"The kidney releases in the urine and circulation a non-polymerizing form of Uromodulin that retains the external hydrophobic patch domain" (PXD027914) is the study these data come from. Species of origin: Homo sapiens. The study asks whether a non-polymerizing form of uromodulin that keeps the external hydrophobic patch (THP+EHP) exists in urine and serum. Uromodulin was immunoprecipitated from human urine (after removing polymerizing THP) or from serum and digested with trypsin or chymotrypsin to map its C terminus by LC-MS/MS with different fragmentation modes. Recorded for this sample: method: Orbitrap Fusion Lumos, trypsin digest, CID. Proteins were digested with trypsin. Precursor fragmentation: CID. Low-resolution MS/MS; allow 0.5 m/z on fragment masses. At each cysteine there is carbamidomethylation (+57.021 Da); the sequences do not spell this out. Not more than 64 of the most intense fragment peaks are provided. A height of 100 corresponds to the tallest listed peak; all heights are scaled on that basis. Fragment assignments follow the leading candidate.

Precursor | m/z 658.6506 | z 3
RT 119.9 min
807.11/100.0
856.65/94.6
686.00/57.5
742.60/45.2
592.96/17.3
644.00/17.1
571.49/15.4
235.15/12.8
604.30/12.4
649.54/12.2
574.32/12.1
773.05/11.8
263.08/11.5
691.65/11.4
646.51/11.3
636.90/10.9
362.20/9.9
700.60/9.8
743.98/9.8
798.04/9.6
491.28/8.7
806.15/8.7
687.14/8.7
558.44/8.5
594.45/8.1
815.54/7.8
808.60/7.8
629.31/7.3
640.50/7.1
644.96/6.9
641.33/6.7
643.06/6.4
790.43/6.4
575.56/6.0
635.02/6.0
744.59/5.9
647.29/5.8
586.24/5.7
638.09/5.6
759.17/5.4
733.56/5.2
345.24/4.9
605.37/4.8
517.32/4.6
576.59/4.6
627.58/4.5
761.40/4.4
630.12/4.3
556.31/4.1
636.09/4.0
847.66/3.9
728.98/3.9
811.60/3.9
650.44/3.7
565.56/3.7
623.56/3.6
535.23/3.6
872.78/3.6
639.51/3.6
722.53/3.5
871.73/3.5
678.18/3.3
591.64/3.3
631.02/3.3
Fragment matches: {"345.24": "y(3) +LGR", "592.96": "y(11)^2", "686.00": "y(12)^2 +W", "742.60": "y(13)^2 +I", "807.11": "y(14)^2 +E", "856.65": "y(15)^2 +V", "571.49": "y(15)^3", "263.08": "b(2) +DF", "362.20": "b(3) +V", "491.28": "b(4) +E", "604.30": "b(5) +I", "790.43": "b(6) +W", "629.31": "b(10)^2", "815.54": "b(14)^2", "798.04": "y(14)-H2O^2", "235.15": "a(2)", "605.37": "b(5) isotope"}
Proposed peptide: DFVEIWDNHTSGN[Deamidated]ILGR
Estimated confidence: likely
Competing matches: DFVEIWDN[Deamidated]HTSGNILGR [long shot]
Positional isomers that this scan does not fully resolve.
Source protein: Cubilin (CUBN, O60494)